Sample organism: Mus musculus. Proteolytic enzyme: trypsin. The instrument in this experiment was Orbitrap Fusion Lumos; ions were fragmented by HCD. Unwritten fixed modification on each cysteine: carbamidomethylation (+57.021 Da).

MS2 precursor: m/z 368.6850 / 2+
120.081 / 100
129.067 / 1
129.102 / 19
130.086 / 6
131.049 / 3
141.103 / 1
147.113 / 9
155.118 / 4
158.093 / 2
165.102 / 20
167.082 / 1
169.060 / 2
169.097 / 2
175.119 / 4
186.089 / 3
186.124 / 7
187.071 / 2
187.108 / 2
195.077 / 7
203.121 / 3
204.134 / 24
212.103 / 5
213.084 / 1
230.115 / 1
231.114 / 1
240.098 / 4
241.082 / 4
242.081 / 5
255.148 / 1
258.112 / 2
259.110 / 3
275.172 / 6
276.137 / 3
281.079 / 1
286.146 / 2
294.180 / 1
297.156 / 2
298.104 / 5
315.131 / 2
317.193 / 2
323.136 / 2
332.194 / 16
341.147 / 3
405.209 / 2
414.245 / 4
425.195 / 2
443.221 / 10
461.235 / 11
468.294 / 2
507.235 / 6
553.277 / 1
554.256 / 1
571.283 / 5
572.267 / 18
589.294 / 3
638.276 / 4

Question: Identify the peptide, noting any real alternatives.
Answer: FQEGAGK 99%

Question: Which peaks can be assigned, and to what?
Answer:
- immonium F, 120.081
- GA internal, 129.067
- y1-H2O, 129.102
- y1-NH3, 130.086
- y1, 147.113
- EG-H2O internal, 169.060
- y2-H2O, 186.124
- EG internal, 187.071
- y2-NH3, 187.108
- y2, 204.134
- b2-NH3, 259.110
- y3, 275.172
- b2, 276.137
- y6-H2O^2+, 286.146
- QEG internal, 315.131
- y4, 332.194
- y5-H2O, 443.221
- y5, 461.235
- y6-H2O, 571.283
- y6-NH3, 572.267
- y6, 589.294